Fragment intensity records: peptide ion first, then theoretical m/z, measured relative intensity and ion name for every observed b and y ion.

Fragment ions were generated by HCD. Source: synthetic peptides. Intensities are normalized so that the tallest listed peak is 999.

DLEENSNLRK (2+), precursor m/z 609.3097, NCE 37
147.11 270 y1
229.12 939 b2
303.21 150 y2
358.16 150 b3
366.21 100 y6^2
416.30 150 y3
430.73 60 y7^2
495.25 170 y8^2
530.34 240 y4
551.80 110 y9^2
617.37 589 y5
731.42 919 y6
860.46 999 y7
989.50 899 y8

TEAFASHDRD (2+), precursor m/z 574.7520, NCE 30
231.10 999 b2
290.15 163 y2
302.13 764 b3
315.14 41 y5^2
350.65 92 y6^2
405.17 112 y3
424.19 398 y7^2
449.20 112 b4
459.71 775 y8^2
508.23 71 b9^2
520.24 31 b5
524.23 204 y9^2
542.23 245 y4
629.26 622 y5
700.30 866 y6
847.37 632 y7
859.36 31 b8
918.41 918 y8
1047.45 41 y9

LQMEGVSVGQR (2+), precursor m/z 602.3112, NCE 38
175.12 140 y1
242.15 539 b2
303.18 20 y2
360.20 130 y3
373.19 30 b3
459.27 80 y4
546.30 360 y5
645.37 90 y6
702.39 589 y7
831.43 410 y8
962.47 999 y9
1090.53 30 y10

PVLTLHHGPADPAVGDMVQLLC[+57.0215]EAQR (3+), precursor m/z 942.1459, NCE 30
175.12 260 y1
197.13 250 b2
303.18 60 y2
310.21 90 b3
374.21 250 y3
503.26 80 y4
569.80 719 b11^2
618.33 130 b12^2
653.85 899 b13^2
663.29 549 y5
703.38 300 b14^2
776.37 769 y6
789.41 999 b16^2
798.46 90 b7
843.92 100 y15^2
854.93 370 b17^2
889.46 589 y7
968.49 340 b19^2
1017.51 969 y8
1116.58 390 y9
1138.60 739 b11
1247.62 220 y10
1362.65 150 y11
1419.67 410 y12

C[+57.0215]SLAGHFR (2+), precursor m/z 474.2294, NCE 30
175.12 132 y1
248.07 351 b2
258.64 33 y4^2
294.16 99 y5^2
322.19 143 y2
350.70 77 y6^2
361.15 241 b3
394.21 44 y7^2
459.25 99 y3
516.27 670 y4
587.30 999 y5
626.27 11 b6
700.39 637 y6
787.42 274 y7

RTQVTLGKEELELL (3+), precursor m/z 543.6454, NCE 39
132.10 999 y1
245.19 440 y2
258.16 60 b2
293.67 70 b5^2
378.72 30 b7^2
386.21 370 b3
442.77 20 b8^2
485.28 490 b4
507.29 320 b9^2
571.81 370 b10^2
586.33 430 b5
628.35 100 b11^2
692.88 60 b12^2
699.41 659 b6
749.42 10 b13^2
756.44 709 b7
884.53 230 b8
1013.57 110 b9
1142.62 60 b10
1255.70 20 b11

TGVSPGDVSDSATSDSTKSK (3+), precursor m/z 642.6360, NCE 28
147.11 20 y1
159.08 140 b2
234.14 30 y2
258.14 180 b3
345.18 140 b4
427.22 20 y8^2
506.25 20 y10^2
550.32 40 y5
607.28 20 y12^2
614.28 20 b7
656.82 30 y13^2
665.35 30 y6
714.33 30 y14^2
742.84 110 y15^2
752.38 50 y7
791.37 999 y16^2
834.88 849 y17^2
853.43 60 y8
884.42 80 y18^2
912.93 30 y19^2
924.46 30 y9
1011.50 40 y10
1126.52 20 y11
1213.55 70 y12
1312.62 10 y13

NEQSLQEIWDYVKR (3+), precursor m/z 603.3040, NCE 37
175.12 280 y1
244.09 170 b2
283.18 40 y4^2
303.21 110 y2
340.69 10 y5^2
372.15 80 b3
402.28 120 y3
433.73 70 y6^2
459.18 40 b4
490.27 50 y7^2
554.79 30 y8^2
565.35 569 y4
618.82 40 y9^2
675.36 30 y10^2
680.37 509 y5
700.33 10 b6
718.88 20 y11^2
829.37 20 b7
866.45 999 y6
979.54 380 y7
1108.58 360 y8
1236.64 190 y9
1349.72 50 y10
1436.75 20 y11

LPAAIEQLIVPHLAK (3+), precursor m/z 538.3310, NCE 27
147.11 20 y1
211.14 40 b2
218.15 40 y2
282.18 20 b3
283.18 180 y5^2
331.23 40 y3
332.71 90 y6^2
353.22 90 b4
389.25 50 y7^2
445.79 30 y8^2
466.30 70 b5
468.29 80 y4
565.35 999 y5
574.35 20 y10^2
595.34 110 b6
630.89 20 y11^2
641.88 20 b12^2
664.41 549 y6
666.41 40 y12^2
698.42 10 b13^2
701.92 70 y13^2
723.40 569 b7
733.94 20 b14^2
750.45 210 y14^2
777.50 420 y7
836.49 490 b8
890.58 110 y8
949.57 130 b9
1018.64 20 y9
1048.64 20 b10
1147.68 20 y10

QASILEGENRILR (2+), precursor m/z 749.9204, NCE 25
175.12 999 y1
429.25 500 y7^2
642.35 166 b6
650.37 333 y11^2
671.43 333 y5
828.41 166 b8
857.50 666 y7
1324.72 500 b12

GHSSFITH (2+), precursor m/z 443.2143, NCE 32
156.08 999 y1
195.09 819 b2
257.12 480 y2
282.12 120 b3
369.15 30 b4
370.21 70 y3
414.70 50 y7^2
516.22 100 b5
604.31 70 y5
629.30 50 b6
691.34 170 y6
730.35 10 b7

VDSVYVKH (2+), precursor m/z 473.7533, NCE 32
156.08 999 y1
215.10 160 b2
284.17 190 y2
302.13 160 b3
366.71 60 y6^2
383.24 90 y3
424.22 110 y7^2
546.30 250 y4
732.40 220 y6
847.43 290 y7

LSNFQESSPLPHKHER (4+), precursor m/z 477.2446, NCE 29
175.12 90 y1
201.12 110 b2
304.16 20 y2
315.17 140 b3
338.53 140 y8^3
353.69 120 y5^2
367.54 40 y9^3
402.22 999 y6^2
441.22 140 y3
458.76 110 y7^2
462.23 180 b4
482.25 10 y12^3
507.29 899 y8^2
531.27 20 y13^3
550.80 500 y9^2
569.32 130 y4
590.29 120 b5
594.32 629 y10^2
658.84 380 y11^2
706.37 80 y5
719.34 60 b6
722.87 30 y12^2
796.40 30 y13^2
803.43 480 y6
916.51 30 y7
1013.56 30 y8

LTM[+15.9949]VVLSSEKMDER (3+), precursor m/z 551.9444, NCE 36
175.12 300 y1
215.14 190 b2
304.16 999 y2
339.67 30 y5^2
362.17 30 b3
419.19 50 y3
447.70 90 y7^2
491.22 190 y8^2
547.76 180 y9^2
550.23 260 y4
597.30 230 y10^2
646.83 180 y11^2
678.32 250 y5
807.37 110 y6
894.40 280 y7
981.43 619 y8
1094.51 500 y9
1193.58 270 y10
1292.65 30 y11